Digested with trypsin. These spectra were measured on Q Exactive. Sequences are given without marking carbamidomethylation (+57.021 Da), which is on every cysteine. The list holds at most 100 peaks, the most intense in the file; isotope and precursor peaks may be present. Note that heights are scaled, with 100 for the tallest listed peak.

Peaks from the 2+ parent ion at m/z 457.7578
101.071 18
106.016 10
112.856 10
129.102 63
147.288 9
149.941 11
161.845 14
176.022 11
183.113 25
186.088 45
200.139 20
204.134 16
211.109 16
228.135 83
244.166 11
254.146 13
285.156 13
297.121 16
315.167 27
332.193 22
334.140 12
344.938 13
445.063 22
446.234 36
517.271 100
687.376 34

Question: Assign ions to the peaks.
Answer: Q immonium (101.071); y1-18 (129.102); internal-NA (186.088); a2 (200.139); y2 (204.134); b2-17 (211.109); b2 (228.135); internal-NAV (285.156); y3-17 (315.167); y3 (332.193); y4 (446.234); y5 (517.271); y7 (687.376)

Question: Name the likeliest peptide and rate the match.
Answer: INAVANQGK, 99%

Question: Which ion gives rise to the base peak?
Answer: m/z 517.271 is y5: the last 5 residues (ANQGK), charge 1+.